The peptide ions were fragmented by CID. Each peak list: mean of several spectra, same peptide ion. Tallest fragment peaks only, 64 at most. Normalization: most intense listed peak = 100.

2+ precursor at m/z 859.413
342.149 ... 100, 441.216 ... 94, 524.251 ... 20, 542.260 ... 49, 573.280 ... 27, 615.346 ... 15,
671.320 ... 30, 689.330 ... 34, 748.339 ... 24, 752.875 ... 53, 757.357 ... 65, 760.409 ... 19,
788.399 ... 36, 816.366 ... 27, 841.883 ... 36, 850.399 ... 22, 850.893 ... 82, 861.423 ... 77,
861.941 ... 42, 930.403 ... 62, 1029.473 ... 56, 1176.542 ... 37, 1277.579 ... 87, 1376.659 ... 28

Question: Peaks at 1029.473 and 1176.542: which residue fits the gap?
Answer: The gap amounts to 147.069; the matching residue is phenylalanine (F) at residue mass 147.068.

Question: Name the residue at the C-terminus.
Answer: Residue: arginine (R).

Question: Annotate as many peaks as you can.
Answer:
342.15,b3
441.22,b4
524.25,b5-H2O
542.26,b5
573.28,y4
671.32,b6-H2O
689.33,b6
748.34,y12-H2O 2+
757.36,y12 2+
760.41,a7
788.40,b7
816.37,y6
850.40,p-H2O 2+
850.89,p-NH3 2+
930.40,y7
1029.47,y8
1176.54,y9
1277.58,y10
1376.66,y11

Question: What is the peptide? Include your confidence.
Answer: GFHVTFVNNEFNHR [99%]

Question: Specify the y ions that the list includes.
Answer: y4, y6, y7, y8, y9, y10, y11 and y12.

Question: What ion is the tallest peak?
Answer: m/z 342.149 is due to b3, that is, the first 3 residues (GFH), charge 1+.